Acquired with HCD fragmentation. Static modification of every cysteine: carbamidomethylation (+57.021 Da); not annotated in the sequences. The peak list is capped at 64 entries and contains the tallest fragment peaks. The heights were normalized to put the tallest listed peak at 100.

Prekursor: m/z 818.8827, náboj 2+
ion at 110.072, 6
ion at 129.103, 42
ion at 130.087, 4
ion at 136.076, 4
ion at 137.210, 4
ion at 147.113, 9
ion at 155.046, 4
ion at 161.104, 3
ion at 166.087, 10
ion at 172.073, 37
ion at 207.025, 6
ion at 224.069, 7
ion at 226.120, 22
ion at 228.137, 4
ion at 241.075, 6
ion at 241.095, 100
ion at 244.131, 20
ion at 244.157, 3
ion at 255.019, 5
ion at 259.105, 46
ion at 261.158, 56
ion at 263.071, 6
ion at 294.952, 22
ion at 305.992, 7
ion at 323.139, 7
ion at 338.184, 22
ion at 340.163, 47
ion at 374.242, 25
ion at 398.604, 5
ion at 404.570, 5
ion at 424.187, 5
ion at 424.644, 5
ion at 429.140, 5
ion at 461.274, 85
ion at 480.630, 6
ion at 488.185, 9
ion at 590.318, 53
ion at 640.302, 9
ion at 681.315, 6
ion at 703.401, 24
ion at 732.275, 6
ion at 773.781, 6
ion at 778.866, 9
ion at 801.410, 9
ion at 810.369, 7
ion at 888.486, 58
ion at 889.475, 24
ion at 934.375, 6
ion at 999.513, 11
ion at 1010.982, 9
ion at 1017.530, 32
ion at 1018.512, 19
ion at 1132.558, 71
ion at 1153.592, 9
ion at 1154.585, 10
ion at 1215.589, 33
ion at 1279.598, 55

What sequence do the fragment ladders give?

The precursor sits at m/z 818.8827 with charge 2+, so the neutral mass is 1635.751 Da.

The y-ion series, read from the C-terminus, with a start of 19.018 (water plus a proton):
y1 147.113: +128.095 = K
y2 261.158: +114.045 = N
y3 374.242: +113.084 = L/I
y4 461.274: +87.032 = S
y5 590.318: +129.044 = E
y6 703.401: +113.083 = L/I
y8 888.486: +185.085 = possibly A + N, or G + Q
y9 1017.530: +129.044 = E
y10 1132.558: +115.028 = D
y11 1279.598: +147.040 = M(+15.99)
The last y ion falls 357.16 short of MH+, which corresponds to a gap (residues unknown)

Reading from the N-terminal end, the b series starts at a proton (1.007):
b2 172.073: +171.066 = possibly G + N
b3 259.105: +87.032 = S
b 934.375: +675.270 = a gap (residues unknown)

Given the precursor mass, the b ion at 259.105 and the y ion at 1279.598 break bonds that are 99.06 apart: V

Result: (171.066 Da)SVM[+15.9949]DE(185.085 Da)LESLNK, incomplete where a mass is shown. Any L could be I.

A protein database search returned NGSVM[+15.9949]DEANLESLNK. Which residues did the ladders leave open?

NG weighs 171.064, for the gap of 171.066.
AN weighs 185.080, for the gap of 185.085.
Peptide mass: 1635.741 Da (calculated).

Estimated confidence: 99%
Assigned peaks: 147.113 (y1); 261.158 (y2); 374.242 (y3); 461.274 (y4); 590.318 (y5); 703.401 (y6); 888.486 (y8); 1017.530 (y9); 1132.558 (y10); 1279.598 (y11); 640.302 (y11^2+); 172.073 (b2); 259.105 (b3); 934.375 (b9); 129.103 (y1-18); 130.087 (y1-17); 244.131 (y2-17); 999.513 (y9-18); 1215.589 (y11-64); 681.315 (y12-17^2+); 155.046 (b2-17); 241.095 (b3-18); 340.163 (b4-18); 488.185 (b5-17); 810.369 (precursor-17^2+); 228.137 (int(NL)); 263.071 (int(M[+15.9949]D))